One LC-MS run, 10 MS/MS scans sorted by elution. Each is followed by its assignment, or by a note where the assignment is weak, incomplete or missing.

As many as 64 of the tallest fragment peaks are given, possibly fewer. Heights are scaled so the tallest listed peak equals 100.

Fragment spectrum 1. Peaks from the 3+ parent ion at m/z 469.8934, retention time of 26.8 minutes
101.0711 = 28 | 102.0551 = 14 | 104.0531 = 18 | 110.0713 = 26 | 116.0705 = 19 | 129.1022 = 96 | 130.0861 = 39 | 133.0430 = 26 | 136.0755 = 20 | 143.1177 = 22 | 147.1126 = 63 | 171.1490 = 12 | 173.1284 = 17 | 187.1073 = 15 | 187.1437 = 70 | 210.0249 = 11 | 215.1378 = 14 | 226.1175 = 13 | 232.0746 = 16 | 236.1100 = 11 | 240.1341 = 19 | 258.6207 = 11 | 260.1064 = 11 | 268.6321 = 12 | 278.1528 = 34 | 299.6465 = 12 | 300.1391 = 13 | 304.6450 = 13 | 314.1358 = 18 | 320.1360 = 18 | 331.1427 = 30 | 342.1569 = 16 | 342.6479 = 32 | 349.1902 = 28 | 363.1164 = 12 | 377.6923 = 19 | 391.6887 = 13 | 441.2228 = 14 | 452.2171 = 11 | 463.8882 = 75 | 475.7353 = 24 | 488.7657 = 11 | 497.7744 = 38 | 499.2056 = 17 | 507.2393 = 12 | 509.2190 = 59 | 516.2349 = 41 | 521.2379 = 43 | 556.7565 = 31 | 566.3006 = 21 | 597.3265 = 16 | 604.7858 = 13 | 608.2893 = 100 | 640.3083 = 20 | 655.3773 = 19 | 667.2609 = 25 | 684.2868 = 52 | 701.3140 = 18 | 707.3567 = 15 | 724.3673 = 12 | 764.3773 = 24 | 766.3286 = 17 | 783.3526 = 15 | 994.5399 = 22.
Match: QARC[+57.0215]QGVVC[+57.0215]AMK
P(correct): 99%
Intensity explained: 64%
Bonds covered: 10 of 11
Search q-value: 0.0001
Protein match: Cold shock domain-containing protein E1 (CSDE1, O75534)
Taxon: Homo sapiens
Peak assignments:
a1 101.07
imm. M 104.05
y1-H2O 129.10
y1-NH3 130.09
imm. C(cam) 133.04
y1 147.11
int(C[+57.0215]A) 232.07
b4 2+ 258.62
int(VC[+57.0215]) 260.11
y2 278.15
y5 2+ 304.65
b5-NH3 2+ 314.14
int(VC[+57.0215]A) 331.14
b6-H2O 2+ 342.16
b6-NH3 2+ 342.65
y3 349.19
int(C[+57.0215]AM) 363.12
b7-H2O 2+ 391.69
b8-H2O 2+ 441.22
parent-H2O 3+ 463.89
b4-NH3 499.21
y4 509.22
b4 516.23
b9-H2O 2+ 521.24
b10-H2O 2+ 556.76
y10 2+ 604.79
y5 608.29
y11 2+ 640.31
b6-NH3 684.29
b6 701.31
y6 707.36
y7 764.38
b7-NH3 783.35

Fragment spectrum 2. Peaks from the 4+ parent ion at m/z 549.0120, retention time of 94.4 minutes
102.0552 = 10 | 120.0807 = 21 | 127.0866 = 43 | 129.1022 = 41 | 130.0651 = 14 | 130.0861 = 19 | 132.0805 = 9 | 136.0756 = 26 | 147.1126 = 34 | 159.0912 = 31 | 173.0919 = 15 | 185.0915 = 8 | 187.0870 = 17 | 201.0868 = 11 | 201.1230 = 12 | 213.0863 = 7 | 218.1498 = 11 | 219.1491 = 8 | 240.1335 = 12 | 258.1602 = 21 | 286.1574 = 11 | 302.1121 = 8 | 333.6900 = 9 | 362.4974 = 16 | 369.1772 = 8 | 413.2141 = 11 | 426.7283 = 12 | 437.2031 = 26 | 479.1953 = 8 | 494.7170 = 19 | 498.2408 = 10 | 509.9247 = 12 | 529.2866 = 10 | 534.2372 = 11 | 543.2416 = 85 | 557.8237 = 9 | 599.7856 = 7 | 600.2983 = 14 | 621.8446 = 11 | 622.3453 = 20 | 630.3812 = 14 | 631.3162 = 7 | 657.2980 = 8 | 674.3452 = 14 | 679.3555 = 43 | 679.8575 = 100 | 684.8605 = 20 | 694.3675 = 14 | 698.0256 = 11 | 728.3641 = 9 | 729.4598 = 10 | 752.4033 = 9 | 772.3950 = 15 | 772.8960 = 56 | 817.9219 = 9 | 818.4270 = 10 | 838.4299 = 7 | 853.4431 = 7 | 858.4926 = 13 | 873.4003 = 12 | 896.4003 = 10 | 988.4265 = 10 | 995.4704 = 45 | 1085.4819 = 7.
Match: VFRQYWDIPDGTDC[+57.0215]HRK
P(correct): 99%
Intensity explained: 40%
Bonds covered: 8 of 16
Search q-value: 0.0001
Protein match: NADH dehydrogenase [ubiquinone] 1 alpha subcomplex subunit 11 (NDUFA11, Q86Y39)
Taxon: Homo sapiens
Peak assignments:
imm. F 120.08
y1-H2O 129.10
y1-NH3 130.09
imm. Y 136.08
y1 147.11
imm. W 159.09
a2 219.15
y9 3+ 362.50
y7 2+ 437.20
y8 2+ 494.72
b7 2+ 498.24
y9-H2O 2+ 534.24
y9 2+ 543.24
y10 2+ 599.79
y4 600.30
y11 2+ 657.30
b5 694.37
y7 873.40
y8 988.43
b7 995.47
y9 1085.48

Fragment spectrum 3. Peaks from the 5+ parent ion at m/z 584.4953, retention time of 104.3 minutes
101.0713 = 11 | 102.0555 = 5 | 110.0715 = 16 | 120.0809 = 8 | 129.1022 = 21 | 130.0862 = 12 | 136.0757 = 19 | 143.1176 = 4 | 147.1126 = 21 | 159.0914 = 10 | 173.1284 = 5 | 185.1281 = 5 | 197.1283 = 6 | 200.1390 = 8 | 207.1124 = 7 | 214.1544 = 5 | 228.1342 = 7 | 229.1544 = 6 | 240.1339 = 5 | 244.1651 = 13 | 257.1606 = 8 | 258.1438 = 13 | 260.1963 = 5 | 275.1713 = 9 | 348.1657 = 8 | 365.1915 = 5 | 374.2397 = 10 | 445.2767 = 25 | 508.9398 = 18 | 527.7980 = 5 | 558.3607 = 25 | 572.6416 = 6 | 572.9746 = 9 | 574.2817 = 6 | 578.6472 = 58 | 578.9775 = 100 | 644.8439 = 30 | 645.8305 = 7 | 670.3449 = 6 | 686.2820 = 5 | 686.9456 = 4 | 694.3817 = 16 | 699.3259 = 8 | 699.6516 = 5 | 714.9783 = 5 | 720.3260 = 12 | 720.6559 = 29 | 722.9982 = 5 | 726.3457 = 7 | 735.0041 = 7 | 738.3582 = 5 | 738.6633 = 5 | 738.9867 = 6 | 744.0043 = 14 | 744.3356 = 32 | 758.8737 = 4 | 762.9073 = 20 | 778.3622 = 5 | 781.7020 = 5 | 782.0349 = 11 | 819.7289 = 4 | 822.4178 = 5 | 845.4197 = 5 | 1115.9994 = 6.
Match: QLVM[+15.9949]NHMHHEDQQVRYNALLAVQK
P(correct): 35%
Competing matches: QLVMNHM[+15.9949]HHEDQQVRYNALLAVQK [25%]
Peak assignments for the leading candidate:
a1 101.07
imm. E 102.06
imm. H 110.07
y1-H2O 129.10
y1-NH3 130.09
imm. Y 136.08
y1 147.11
a2 214.15
y2-H2O 257.16
y2-NH3 258.14
y2 275.17
y3 374.24
y4 445.28
y5 558.36
b11-NH3 2+ 686.28
b18-NH3 2+ 1116.00

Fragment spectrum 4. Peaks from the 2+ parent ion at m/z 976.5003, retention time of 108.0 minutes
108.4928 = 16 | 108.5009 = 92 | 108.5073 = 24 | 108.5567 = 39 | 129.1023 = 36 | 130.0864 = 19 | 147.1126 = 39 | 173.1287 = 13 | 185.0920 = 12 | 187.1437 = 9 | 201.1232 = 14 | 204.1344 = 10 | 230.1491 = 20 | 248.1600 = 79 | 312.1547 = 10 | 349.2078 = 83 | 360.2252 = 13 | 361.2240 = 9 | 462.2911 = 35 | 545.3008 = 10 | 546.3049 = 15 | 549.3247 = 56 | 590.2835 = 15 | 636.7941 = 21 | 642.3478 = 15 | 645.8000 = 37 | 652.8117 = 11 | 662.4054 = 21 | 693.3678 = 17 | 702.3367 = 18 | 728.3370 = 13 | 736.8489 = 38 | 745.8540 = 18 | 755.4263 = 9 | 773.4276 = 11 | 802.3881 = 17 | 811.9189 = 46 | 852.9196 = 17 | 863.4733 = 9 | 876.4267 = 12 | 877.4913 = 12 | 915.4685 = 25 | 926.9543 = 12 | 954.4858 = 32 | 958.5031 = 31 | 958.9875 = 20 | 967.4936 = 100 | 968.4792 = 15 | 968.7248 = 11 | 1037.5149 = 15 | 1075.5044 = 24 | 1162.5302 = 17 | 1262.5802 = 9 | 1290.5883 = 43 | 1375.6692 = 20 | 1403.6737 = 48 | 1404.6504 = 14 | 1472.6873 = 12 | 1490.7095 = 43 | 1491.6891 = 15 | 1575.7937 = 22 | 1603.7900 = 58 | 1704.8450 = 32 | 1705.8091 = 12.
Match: VTEGVRC[+57.0215]IC[+57.0215]SQLSLTTK
P(correct): 99%
Intensity explained: 69%
Bonds covered: 14 of 16
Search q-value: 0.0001
Protein match: Secernin-1 (SCRN1, Q12765)
Taxon: Homo sapiens
Peak assignments:
y1-H2O 129.10
y1-NH3 130.09
y1 147.11
a2 173.13
b2 201.12
y2-H2O 230.15
y2 248.16
b3-H2O 312.15
y3 349.21
y4 462.29
y5 549.32
b11-H2O 2+ 636.79
b6 642.35
b11 2+ 645.80
y6 662.41
b12 2+ 702.34
b13-H2O 2+ 736.85
b13 2+ 745.85
y7-NH3 773.43
b7 802.39
y14 2+ 811.92
b15 2+ 852.92
y15 2+ 876.43
y8 877.49
b8 915.47
y16 2+ 926.95
parent-H2O 2+ 967.49
y9 1037.51
b9 1075.50
b10 1162.53
b11 1290.59
b12 1403.67
b13-H2O 1472.69
b13 1490.71
a14 1575.79
b14 1603.79
b15 1704.85

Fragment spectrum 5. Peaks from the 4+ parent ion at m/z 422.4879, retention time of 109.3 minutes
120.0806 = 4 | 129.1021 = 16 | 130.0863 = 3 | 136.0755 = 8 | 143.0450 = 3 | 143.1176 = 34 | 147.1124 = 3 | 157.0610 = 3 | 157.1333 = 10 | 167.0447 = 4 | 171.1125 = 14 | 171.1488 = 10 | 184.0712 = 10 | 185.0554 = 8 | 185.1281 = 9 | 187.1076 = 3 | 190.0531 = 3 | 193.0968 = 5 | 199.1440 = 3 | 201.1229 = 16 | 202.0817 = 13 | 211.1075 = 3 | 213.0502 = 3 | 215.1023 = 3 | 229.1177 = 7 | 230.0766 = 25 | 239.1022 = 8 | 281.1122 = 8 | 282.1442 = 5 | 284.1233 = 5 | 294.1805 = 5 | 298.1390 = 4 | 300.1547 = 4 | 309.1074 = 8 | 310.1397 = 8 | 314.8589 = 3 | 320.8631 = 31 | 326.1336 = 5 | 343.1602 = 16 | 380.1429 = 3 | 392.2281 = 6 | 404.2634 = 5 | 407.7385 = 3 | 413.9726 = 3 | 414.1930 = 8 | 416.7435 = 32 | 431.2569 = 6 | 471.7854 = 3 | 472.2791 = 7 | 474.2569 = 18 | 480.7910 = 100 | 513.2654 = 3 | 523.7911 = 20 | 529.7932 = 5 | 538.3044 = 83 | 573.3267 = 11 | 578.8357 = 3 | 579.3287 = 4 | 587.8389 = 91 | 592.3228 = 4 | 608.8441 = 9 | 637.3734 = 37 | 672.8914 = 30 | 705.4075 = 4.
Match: NDLAVVDVRIGMTRK
P(correct): 99%
Intensity explained: 75%
Bonds covered: 11 of 14
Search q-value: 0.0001
Protein match: Nucleolin (NCL, P19338)
Taxon: Homo sapiens
Peak assignments:
y1-H2O 129.10
y1-NH3 130.09
int(AV-CO) 143.12
y1 147.11
int(LA-CO) 157.13
int(AV) 171.11
int(VV-CO) 171.15
int(LA) 185.13
int(VD-CO) 187.11
int(VV) 199.14
int(DL-CO) 201.12
a2 202.08
b2-NH3 213.05
int(VD) 215.10
int(DL) 229.12
b2 230.08
int(DLA) 300.15
y8 3+ 320.86
b3-NH3 326.13
b3 343.16
y10 3+ 392.23
y3 404.26
b4 414.19
y7 2+ 431.26
y8-H2O 2+ 471.79
y8-NH3 2+ 472.28
y8 2+ 480.79
b5 513.27
y9-NH3 2+ 529.79
y9 2+ 538.30
y10-H2O 2+ 578.84
y10-NH3 2+ 579.33
y10 2+ 587.84
y5 592.32
y11 2+ 637.37
y12 2+ 672.89
y6 705.41

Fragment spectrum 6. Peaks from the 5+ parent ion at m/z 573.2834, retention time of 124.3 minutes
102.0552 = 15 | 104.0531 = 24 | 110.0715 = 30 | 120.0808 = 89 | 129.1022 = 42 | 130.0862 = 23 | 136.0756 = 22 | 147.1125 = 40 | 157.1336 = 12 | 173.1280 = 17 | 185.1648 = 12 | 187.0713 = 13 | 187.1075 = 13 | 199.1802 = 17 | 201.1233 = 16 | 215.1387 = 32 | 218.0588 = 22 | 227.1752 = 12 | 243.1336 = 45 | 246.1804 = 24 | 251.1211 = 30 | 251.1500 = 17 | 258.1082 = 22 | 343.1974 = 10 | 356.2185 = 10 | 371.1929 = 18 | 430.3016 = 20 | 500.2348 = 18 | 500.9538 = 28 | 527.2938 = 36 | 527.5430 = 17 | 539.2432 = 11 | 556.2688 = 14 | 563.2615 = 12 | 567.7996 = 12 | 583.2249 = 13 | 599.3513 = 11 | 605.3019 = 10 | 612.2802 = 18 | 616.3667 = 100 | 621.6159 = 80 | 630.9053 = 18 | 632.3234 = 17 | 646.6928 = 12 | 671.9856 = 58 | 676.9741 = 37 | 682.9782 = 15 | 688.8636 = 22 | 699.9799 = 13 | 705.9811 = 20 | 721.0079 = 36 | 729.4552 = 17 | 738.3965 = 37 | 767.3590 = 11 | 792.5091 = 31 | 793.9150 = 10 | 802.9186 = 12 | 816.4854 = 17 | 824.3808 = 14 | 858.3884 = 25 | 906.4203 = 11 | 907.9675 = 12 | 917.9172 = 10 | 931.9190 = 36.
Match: GC[+57.0215]IHDNRTGNDRVGYFPSSLGEAIVK
P(correct): 90%
Intensity explained: 45%
Bonds covered: 10 of 25
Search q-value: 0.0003
Protein match: Caskin-1 (CASKIN1, Q8WXD9)
Taxon: Homo sapiens
Peak assignments:
imm. E 102.06
imm. H 110.07
imm. F 120.08
y1-H2O 129.10
y1-NH3 130.09
imm. Y 136.08
y1 147.11
b2 218.06
y2 246.18
int(GEA) 258.11
y7-H2O 2+ 356.22
int(LGEA) 371.19
y4 430.30
b5 583.22
y6 616.37
b16 3+ 621.62
b18 3+ 682.98
y7 729.46
y8 816.49
b15 2+ 858.39
b16 2+ 931.92

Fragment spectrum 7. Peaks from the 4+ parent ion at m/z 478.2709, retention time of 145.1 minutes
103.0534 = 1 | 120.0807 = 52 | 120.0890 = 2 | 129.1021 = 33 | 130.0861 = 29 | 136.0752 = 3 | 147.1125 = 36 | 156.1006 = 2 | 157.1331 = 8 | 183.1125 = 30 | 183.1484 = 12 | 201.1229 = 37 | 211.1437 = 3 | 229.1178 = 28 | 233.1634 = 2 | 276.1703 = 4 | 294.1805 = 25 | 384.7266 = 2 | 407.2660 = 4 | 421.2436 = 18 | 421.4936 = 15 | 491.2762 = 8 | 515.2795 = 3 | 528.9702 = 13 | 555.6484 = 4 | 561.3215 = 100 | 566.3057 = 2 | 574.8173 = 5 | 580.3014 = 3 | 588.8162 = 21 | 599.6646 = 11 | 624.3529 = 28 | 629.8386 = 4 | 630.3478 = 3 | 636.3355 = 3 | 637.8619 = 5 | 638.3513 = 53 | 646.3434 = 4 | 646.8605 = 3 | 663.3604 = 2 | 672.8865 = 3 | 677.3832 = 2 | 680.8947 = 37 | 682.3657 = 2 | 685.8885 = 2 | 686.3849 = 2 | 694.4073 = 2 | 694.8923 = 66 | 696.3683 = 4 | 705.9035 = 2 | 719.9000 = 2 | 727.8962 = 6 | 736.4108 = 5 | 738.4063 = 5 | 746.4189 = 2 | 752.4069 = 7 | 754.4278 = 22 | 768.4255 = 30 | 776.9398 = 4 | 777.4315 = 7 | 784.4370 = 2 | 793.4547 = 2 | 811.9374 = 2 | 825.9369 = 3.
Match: LDPITGRSRGFGFVLFK
P(correct): 99%
Intensity explained: 52%
Bonds covered: 8 of 16
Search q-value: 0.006
Protein match: Heterogeneous nuclear ribonucleoprotein D0 (HNRNPD, Q14103)
Taxon: Homo sapiens
Peak assignments:
imm. F 120.08
y1-H2O 129.10
y1-NH3 130.09
y1 147.11
int(PI-CO) 183.15
a2 201.12
int(PI) 211.14
b2 229.12
y2-H2O 276.17
y2 294.18
y3 407.27
b4-H2O 421.24
y13 3+ 491.28
y14 3+ 528.97
y15 3+ 561.32
y16 3+ 599.66
y12 2+ 685.89
y12 2+ M+1 686.38
y13-NH3 2+ 727.90
y13 2+ 736.41
b14 2+ 752.41
y14-NH3 2+ 784.44

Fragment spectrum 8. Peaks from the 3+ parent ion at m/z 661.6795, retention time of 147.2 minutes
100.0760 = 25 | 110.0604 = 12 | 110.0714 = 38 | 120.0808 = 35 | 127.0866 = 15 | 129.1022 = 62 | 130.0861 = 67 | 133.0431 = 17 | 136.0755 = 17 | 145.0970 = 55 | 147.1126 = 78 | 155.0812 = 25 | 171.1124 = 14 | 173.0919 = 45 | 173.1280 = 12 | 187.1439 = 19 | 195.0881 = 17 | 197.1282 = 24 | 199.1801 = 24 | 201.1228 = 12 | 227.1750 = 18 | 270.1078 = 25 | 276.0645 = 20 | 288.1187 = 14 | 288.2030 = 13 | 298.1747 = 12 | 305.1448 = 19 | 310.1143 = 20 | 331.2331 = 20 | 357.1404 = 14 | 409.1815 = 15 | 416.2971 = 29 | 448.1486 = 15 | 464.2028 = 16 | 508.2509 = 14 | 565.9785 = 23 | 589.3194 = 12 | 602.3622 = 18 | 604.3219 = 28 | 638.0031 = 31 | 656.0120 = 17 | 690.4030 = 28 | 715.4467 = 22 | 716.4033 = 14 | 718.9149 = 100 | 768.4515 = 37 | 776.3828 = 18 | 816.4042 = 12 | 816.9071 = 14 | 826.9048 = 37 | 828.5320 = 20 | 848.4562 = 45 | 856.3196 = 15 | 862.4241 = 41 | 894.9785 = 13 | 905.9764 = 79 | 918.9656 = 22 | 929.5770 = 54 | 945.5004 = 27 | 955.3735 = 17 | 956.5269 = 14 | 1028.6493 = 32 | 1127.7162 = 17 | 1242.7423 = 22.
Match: ATDC[+57.0215]VGHDVVTLLRDAIK
P(correct): 99%
Intensity explained: 75%
Bonds covered: 16 of 17
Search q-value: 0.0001
Protein match: Hexokinase-1 (HK1, P19367)
Taxon: Homo sapiens
Peak assignments:
imm. H 110.07
y1-H2O 129.10
y1-NH3 130.09
imm. C(cam) 133.04
a2 145.10
y1 147.11
b2-H2O 155.08
b2 173.09
int(VT-CO) 173.13
int(GH) 195.09
int(LL-CO) 199.18
int(VT) 201.12
int(LL) 227.18
b3-H2O 270.11
int(DC[+57.0215]) 276.06
b3 288.12
int(GHD) 310.11
y3 331.23
int(VGHD) 409.18
b4 448.15
y15 3+ 565.98
y5 602.36
y16 3+ 604.32
y17 3+ 638.00
parent-NH3 3+ 656.01
y12 2+ 690.40
y6 715.45
y13 2+ 718.91
y14 2+ 768.45
b15 2+ 826.90
y7 828.53
y15 2+ 848.46
b8 856.32
b16 2+ 862.42
y16 2+ 905.98
b17 2+ 918.97
y8 929.58
y9 1028.65
y10 1127.72
y11 1242.74

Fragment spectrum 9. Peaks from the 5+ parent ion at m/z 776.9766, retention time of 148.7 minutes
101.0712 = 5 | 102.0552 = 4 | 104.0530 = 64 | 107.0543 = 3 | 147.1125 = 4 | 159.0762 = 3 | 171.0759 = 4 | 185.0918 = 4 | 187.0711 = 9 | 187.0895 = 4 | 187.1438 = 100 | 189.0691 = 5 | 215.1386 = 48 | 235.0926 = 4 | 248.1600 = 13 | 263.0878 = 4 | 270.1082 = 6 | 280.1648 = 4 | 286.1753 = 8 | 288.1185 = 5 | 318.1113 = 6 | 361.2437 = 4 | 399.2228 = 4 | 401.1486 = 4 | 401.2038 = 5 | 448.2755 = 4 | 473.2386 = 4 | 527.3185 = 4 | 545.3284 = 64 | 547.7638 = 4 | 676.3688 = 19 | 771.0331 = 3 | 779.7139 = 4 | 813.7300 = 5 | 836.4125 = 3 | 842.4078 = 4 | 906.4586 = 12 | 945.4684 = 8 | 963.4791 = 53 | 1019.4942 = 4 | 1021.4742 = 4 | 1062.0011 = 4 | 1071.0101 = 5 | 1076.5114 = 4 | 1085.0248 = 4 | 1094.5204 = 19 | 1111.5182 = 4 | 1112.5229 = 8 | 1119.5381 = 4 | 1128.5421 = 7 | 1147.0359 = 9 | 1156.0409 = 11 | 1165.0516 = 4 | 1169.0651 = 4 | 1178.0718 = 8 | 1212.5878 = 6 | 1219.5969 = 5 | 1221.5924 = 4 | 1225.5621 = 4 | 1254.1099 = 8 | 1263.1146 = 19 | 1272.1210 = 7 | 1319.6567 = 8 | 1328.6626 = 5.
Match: TLADAEGDVFRGLQVVEHAC[+57.0215]SVTSLMMGETMPSITK
P(correct): 90%
Intensity explained: 84%
Bonds covered: 17 of 35
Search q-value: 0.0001
Protein match: Methylmalonate-semialdehyde/malonate-semialdehyde dehydrogenase [acylating], mitochondrial (ALDH6A1, Q02252)
Taxon: Homo sapiens
Peak assignments:
imm. Q 101.07
imm. E 102.06
imm. M 104.05
y1 147.11
int(AD-CO) 159.08
int(PS) 185.09
int(AD) 187.07
a2 187.14
int(MG) 189.07
b2 215.14
int(MM-CO) 235.09
y2 248.16
int(MM) 263.09
int(GET-H2O) 270.11
b3 286.18
int(GET) 288.12
int(MGE) 318.11
y3 361.24
int(PSIT) 399.22
b4 401.20
y4 448.28
y9-H2O 2+ 473.24
y5-H2O 527.32
y5 545.33
y10 2+ 547.76
y6 676.37
y8 906.46
y9-H2O 945.47
y9 963.48
y10-H2O 1076.51
b20 2+ 1085.02
y10 1094.52
b21-H2O 2+ 1119.54
b21 2+ 1128.54
b22-H2O 2+ 1169.07
b22 2+ 1178.07
b23-H2O 2+ 1219.60
y11 1225.56
b24-H2O 2+ 1263.11
b24 2+ 1272.12
b25-H2O 2+ 1319.66
b25 2+ 1328.66

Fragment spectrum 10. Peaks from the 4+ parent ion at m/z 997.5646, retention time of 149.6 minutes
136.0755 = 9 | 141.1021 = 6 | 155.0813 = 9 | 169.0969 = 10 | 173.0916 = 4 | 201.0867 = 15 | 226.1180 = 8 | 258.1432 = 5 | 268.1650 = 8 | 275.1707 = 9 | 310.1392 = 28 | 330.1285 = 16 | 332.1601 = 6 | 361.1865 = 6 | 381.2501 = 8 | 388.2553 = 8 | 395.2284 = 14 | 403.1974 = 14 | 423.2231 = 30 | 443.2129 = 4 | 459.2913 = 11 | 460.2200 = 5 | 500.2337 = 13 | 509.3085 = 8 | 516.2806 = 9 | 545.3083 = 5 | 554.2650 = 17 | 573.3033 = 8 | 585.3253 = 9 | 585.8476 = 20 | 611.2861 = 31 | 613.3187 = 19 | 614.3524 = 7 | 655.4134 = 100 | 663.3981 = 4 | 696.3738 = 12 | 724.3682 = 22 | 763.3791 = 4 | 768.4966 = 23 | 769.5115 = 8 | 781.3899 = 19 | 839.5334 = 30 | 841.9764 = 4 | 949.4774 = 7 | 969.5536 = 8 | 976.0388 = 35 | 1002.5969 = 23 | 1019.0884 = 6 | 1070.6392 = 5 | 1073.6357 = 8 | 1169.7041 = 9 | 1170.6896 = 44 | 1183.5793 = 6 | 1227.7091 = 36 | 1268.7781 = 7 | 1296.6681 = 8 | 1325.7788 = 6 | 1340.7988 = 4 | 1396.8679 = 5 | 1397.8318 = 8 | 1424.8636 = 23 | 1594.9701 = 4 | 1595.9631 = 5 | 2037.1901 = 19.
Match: AEELGLPILGVLRSYAVVGVPPDIMGIGPAYAIPVALQK
P(correct): 99%
Intensity explained: 75%
Bonds covered: 19 of 38
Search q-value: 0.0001
Protein match: 3-ketoacyl-CoA thiolase, peroxisomal (ACAA1, P09110)
Taxon: Homo sapiens
Peak assignments:
imm. Y 136.08
int(PA-CO) 141.10
int(GP) 155.08
int(PA) 169.10
a2 173.09
b2 201.09
int(GPA) 226.12
y2-NH3 258.14
int(GLP) 268.17
y2 275.17
int(PPD) 310.14
b3 330.13
int(PAY) 332.16
int(LGLP) 381.25
y3 388.26
int(PAYA) 403.20
int(PPDI) 423.22
b4 443.21
y4 459.29
b5 500.23
int(PVALQ) 509.31
int(PAYAI) 516.28
int(PPDIM) 554.27
a6 585.33
y11 2+ 585.85
int(PPDIMG) 611.29
b6 613.32
y12 2+ 614.35
y6 655.41
y7 768.50
y8 839.53
b16 2+ 841.98
b19 2+ 969.55
y19 2+ 976.04
y9 1002.60
b20 2+ 1019.09
y10 1073.64
y11 1170.69
y12 1227.71
y13 1340.80

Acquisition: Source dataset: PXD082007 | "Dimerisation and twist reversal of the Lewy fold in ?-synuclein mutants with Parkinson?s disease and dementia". organism=Homo sapiens. Digestion was done with trypsin. The fragmentation method was HCD.